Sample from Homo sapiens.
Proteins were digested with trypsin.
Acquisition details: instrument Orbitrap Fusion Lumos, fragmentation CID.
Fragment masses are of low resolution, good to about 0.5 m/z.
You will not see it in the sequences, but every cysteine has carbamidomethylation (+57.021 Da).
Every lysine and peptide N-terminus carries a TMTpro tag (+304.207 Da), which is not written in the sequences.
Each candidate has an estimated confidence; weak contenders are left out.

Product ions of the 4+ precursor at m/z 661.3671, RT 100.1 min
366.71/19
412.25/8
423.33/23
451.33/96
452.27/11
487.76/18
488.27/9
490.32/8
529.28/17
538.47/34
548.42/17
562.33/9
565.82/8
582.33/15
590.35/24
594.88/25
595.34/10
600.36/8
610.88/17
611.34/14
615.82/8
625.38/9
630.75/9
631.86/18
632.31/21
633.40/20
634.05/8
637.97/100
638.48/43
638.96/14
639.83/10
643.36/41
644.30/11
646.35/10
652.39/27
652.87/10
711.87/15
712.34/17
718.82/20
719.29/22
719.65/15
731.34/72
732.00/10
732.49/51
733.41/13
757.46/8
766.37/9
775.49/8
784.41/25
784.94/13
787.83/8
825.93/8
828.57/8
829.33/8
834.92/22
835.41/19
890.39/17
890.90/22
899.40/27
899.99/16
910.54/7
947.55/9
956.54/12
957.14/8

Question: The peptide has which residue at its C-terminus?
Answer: Phenylalanine, written F.

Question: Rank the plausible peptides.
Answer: ATLAALETMDTGKPFLHAF [high, 99%]

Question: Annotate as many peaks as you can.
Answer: 538.47: b8²⁺, 562.33: a3, 590.35: b3, 637.97: y14³⁺, 643.36: b4-H2O, 644.30: b4-H2O iso1, 711.87: b11²⁺, 718.82: y10²⁺, 731.34: y6, 784.41: y11²⁺, 834.92: y12²⁺, 899.40: y13²⁺

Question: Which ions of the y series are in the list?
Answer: y6, y10, y11, y12, y13 and y14.

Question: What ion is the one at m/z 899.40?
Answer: You are looking at y13²⁺ at m/z 899.40, which corresponds to the last 13 residues (ETMDTGKPFLHAF), charge 2+.